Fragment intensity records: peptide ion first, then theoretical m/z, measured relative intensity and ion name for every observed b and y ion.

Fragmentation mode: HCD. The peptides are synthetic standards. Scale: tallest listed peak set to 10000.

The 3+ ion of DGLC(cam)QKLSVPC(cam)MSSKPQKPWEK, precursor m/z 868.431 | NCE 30
[147.11,2900] y(1),
[276.16,1200] y(2),
[286.14,1899] b(3),
[446.17,900] b(4),
[462.23,900] y(3),
[520.80,500] y(8)^2,
[559.29,8101] y(4),
[574.23,1100] b(5),
[607.83,1200] y(10)^2,
[687.38,1000] y(5),
[702.32,600] b(6),
[753.37,600] y(12)^2,
[801.89,10000] y(13)^2,
[815.41,3000] b(7),
[851.43,1500] y(14)^2,
[894.94,2100] y(15)^2,
[902.44,2300] b(8),
[912.49,8599] y(7),
[951.48,3101] y(16)^2,
[1001.51,3701] b(9),
[1015.53,2600] y(17)^2,
[1040.59,800] y(8),
[1079.56,1000] y(18)^2,
[1127.62,1200] y(9),
[1214.65,900] y(10)

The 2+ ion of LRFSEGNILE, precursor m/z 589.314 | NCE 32
[148.06,1700] y(1),
[261.14,3201] y(2),
[270.19,300] b(2),
[402.70,1000] b(7)^2,
[459.25,700] b(8)^2,
[504.29,100] b(4),
[633.34,500] b(5),
[690.36,500] b(6),
[804.40,10000] b(7),
[917.48,7700] b(8),
[1030.57,1400] b(9)

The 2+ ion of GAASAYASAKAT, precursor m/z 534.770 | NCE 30
[120.07,2500] y(1),
[129.07,4199] b(2),
[191.10,1100] y(2),
[200.10,3501] b(3),
[287.14,2500] b(4),
[319.20,2500] y(3),
[356.19,1100] y(7)^2,
[358.17,1500] b(5),
[390.23,2300] y(4),
[477.27,4900] y(5),
[548.30,6899] y(6),
[711.37,10000] y(7),
[782.40,4099] y(8),
[869.44,4199] y(9),
[940.47,1400] y(10),
[949.47,800] b(11)

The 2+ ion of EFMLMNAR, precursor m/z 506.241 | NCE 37
[175.12,4299] y(1),
[246.16,900] y(2),
[277.12,2400] b(2),
[360.20,2900] y(3),
[491.24,7402] y(4),
[604.32,10000] y(5),
[735.36,5000] y(6)